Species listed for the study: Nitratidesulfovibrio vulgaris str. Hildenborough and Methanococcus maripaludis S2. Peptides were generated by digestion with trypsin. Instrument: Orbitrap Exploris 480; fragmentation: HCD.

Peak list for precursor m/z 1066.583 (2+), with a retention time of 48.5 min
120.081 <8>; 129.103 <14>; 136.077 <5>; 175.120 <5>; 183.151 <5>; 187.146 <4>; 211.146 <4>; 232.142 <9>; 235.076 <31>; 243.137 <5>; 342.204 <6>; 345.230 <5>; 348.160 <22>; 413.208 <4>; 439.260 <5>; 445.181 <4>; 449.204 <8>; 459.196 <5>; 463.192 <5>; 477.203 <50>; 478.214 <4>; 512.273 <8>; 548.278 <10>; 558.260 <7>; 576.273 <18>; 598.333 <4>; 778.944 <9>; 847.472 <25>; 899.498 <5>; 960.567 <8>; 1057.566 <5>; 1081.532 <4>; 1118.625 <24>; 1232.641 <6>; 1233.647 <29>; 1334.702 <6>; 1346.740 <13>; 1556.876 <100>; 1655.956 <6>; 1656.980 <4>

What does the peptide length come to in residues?
Number of residues: 19.

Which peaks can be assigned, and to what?
136.08 (imm. Y) | 175.12 (y1) | 183.15 (internal-PL-CO) | 211.15 (internal-PL) | 232.14 (y2) | 235.08 (b2) | 243.14 (internal-IE) | 342.20 (internal-IEV) | 345.23 (y3) | 348.16 (b3) | 413.21 (b4-CH4SO) | 439.26 (internal-IEVP) | 459.20 (b4-H2O) | 477.20 (b4) | 512.27 (b5-CH4SO) | 548.28 (a5) | 558.26 (b5-H2O) | 576.27 (b5) | 778.94 (y14^2) | 847.47 (y7) | 899.50 (b8) | 960.57 (y8) | 1057.57 (p-H2O^2) | 1118.63 (y10) | 1233.65 (y11) | 1346.74 (y12) | 1556.88 (y14) | 1655.96 (y15)

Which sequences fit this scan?
1) SM(ox)IEVPLIDGTLPYEILGR - 0.90

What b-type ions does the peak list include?
b2, b3, b4, b5 and b8.

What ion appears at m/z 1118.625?
The identity of the m/z 1118.625 peak is y10: the last 10 residues (GTLPYEILGR), charge 1+.

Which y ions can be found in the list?
y1, y2, y3, y7, y8, y10, y11, y12, y14 and y15.